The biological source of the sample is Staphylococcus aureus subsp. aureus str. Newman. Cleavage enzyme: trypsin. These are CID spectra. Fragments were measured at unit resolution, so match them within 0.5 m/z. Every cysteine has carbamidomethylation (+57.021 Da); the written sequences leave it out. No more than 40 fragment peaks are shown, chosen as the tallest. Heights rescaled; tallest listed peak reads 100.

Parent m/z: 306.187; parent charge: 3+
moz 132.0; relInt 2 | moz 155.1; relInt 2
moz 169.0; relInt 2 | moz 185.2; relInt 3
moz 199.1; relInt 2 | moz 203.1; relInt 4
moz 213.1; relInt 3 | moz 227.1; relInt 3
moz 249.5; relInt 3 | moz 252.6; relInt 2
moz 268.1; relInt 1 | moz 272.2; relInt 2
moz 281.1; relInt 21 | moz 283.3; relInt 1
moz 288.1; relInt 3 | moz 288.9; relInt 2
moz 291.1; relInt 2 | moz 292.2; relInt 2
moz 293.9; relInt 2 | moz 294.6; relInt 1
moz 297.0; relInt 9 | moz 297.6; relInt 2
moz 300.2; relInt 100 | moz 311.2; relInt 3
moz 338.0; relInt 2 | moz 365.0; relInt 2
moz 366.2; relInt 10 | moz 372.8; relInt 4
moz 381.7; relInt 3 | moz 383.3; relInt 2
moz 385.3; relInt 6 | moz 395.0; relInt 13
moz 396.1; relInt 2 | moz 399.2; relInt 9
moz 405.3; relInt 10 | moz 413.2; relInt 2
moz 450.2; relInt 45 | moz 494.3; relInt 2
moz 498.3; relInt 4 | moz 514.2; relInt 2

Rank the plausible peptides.
QGGLGVIHK(+8.01), high, 99%

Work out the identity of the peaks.
405.3: y3, 281.1: y5^2, 366.2: y7^2, 395.0: y8^2, 300.2: precursor-H2O^3

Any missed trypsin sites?
Missed sites: 0.

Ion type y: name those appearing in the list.
y3, y5, y7 and y8.